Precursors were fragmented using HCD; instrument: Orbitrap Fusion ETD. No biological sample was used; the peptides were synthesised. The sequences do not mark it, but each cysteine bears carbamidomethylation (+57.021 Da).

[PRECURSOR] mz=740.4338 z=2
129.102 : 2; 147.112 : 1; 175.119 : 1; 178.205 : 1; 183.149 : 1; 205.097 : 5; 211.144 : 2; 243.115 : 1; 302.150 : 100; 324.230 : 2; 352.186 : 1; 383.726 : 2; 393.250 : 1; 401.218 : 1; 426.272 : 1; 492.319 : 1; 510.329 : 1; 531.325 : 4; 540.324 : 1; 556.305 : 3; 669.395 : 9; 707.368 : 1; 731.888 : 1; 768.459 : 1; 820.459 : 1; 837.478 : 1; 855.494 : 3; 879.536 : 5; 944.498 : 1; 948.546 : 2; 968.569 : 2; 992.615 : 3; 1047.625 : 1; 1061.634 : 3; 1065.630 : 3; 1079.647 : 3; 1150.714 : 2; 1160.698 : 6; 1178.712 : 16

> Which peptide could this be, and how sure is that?
LGEKQLPILSVPW 0.99

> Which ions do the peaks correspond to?
183.149: internal-LP-CO; 205.097: y1; 211.144: internal-LP; 302.150: y2; 324.230: internal-LPI; 383.726: b7^2+; 401.218: y3; 510.329: internal-PILSV; 531.325: b10-H2O^2+; 540.324: b10^2+; 556.305: b5; 669.395: b6; 879.536: b8; 992.615: b9; 1061.634: b10-H2O; 1079.647: b10; 1150.714: a11; 1160.698: b11-H2O; 1178.712: b11